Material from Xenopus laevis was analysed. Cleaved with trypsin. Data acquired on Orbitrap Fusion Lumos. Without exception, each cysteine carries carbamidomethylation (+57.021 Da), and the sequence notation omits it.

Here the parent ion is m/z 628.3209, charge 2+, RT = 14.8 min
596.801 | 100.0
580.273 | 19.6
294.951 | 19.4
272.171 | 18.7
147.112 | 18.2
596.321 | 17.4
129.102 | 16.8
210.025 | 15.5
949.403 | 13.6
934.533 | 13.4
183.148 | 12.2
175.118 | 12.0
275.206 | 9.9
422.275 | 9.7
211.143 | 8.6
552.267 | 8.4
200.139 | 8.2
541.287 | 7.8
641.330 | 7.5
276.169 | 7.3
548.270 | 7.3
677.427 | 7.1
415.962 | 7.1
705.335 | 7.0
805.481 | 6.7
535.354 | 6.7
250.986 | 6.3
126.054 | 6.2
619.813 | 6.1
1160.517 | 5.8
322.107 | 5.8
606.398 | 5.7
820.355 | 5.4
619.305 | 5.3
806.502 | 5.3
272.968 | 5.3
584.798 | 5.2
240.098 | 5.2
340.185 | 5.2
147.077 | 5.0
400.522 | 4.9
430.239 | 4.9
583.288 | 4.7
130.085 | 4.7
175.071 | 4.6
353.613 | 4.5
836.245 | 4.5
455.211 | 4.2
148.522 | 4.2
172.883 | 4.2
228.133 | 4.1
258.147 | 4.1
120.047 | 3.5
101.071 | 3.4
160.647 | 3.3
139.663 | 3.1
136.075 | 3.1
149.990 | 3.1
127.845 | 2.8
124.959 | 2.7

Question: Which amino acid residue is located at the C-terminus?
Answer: Lysine (K)

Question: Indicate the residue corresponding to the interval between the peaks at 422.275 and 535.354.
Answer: They sit 113.079 apart, and that matches leucine or isoleucine (L/I) (residue mass 113.084).

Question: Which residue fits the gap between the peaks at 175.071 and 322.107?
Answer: The spacing of 147.036 matches methionine (M) with oxidation, whose residue mass is 147.035.

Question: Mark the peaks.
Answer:
- y1 +K, 147.112
- y2 +K, 275.206
- y3 +F, 422.275
- y4 +L, 535.354
- y5 +A, 606.398
- y6 +A, 677.427
- y7 +Q, 805.481
- y8 +E, 934.533
- y9++ +M[+15.9949], 541.287
- y10++ +S, 584.798
- b2 +SS, 175.071
- b3 +M[+15.9949], 322.107
- y1-H2O, 129.102
- y1-NH3, 130.085
- a2, 147.077
- precursor-CH4SO++, 596.321
- precursor-H2O++, 619.305
- precursor-NH3++, 619.813
- Imm-Q, 101.071

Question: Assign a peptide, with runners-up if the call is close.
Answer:
1. SSM[+15.9949]EQAALFKK (confidence 0.99)

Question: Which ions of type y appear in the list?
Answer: y1, y2, y3, y4, y5, y6, y7, y8, y9 and y10.